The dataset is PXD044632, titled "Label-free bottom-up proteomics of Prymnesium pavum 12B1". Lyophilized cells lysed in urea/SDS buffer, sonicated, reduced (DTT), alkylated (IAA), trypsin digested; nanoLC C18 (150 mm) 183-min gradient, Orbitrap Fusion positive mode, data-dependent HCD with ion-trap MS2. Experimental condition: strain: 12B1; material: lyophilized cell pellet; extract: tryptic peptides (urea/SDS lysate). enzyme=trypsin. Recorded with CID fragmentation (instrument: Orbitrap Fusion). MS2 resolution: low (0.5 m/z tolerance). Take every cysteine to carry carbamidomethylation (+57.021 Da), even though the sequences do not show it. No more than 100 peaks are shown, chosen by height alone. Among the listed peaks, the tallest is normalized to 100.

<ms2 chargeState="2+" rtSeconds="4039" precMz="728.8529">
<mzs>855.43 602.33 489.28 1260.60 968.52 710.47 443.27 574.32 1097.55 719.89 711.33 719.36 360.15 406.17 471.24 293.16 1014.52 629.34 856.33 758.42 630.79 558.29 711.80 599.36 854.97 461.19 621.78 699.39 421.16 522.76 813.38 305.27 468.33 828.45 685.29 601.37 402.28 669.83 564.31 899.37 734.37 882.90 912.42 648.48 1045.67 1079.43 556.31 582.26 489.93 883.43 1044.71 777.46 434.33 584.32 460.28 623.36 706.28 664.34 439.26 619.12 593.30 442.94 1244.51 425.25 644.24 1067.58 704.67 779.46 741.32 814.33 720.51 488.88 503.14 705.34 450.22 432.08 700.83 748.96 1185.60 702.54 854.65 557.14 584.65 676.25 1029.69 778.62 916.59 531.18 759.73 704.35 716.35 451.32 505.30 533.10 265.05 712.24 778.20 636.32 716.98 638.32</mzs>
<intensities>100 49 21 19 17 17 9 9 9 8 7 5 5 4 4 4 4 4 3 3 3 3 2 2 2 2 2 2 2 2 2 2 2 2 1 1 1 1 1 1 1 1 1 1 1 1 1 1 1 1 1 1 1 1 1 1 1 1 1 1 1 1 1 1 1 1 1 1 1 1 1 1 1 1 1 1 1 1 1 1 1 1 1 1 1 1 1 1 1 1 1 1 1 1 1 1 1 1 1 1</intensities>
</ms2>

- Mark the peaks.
  y5 443.27, y6 +D 558.29, y7 +A 629.34, y8 +E 758.42, y9 +P 855.43, y10 +L 968.52, y11 +E 1097.55, y12 +Y 1260.60, y12^2+ 630.79, b3 +PVY 360.15, b4 +E 489.28, b5 +L 602.33, b9 1014.52, y12-H2O^2+ 621.78, b4-H2O 471.24, a4 461.19, a5 574.32, prec-H2O^2+ 719.89, y9 isotope 856.33

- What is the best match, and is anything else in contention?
  PVYELPEADGGGPR (confidence 99%)